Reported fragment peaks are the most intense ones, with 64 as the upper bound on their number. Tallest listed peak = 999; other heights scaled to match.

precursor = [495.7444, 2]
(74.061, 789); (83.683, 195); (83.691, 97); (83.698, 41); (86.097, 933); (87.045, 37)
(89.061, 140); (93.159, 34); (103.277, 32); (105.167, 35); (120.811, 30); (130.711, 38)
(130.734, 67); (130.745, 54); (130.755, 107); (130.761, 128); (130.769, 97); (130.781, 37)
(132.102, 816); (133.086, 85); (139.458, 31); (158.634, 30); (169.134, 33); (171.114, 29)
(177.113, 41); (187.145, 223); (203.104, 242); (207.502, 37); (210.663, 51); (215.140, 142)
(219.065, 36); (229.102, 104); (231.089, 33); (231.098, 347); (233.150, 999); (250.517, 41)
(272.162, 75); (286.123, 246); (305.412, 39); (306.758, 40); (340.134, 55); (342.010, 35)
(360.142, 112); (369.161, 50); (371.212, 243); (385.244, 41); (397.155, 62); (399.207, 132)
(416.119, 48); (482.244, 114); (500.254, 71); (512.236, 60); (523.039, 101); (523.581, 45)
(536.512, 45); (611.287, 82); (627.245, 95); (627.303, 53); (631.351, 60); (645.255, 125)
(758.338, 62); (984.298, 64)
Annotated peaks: 132.10 is y1 +L, 233.15 is y2 +T, 631.35 is y6, 231.10 is b2 +TE, 360.14 is b3 +E, 645.26 is b6 +PMG, 758.34 is b7 +I, 215.14 is y2-H2O, 385.24 is y4-H2O, 627.25 is b6-H2O, 74.06 is a1, 203.10 is a2, 171.11 is int GI, 229.10 is int PM, 272.16 is int GIT, 286.12 is int PMG, 399.21 is int PMGI, 500.25 is int PMGIT, 86.10 is Imm-L/I
Peptide: TEEPMGITL (confidence 0.98)
Mods: none; Mass error: +0.3 ppm; Explained intensity: 65%; Bond coverage: 5 of 8; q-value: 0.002; Protein match: 55 kDa erythrocyte membrane protein (MPP1, Q00013); Protein's organism: Homo sapiens; Measured neutral mass: 989.474 Da; Order not shown by the fragments: T1-E2, P4-G6

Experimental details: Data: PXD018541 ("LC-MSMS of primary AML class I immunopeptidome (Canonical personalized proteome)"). Biological source: Homo sapiens. Undigested sample; no protease applied. Instrument used: Q Exactive HF.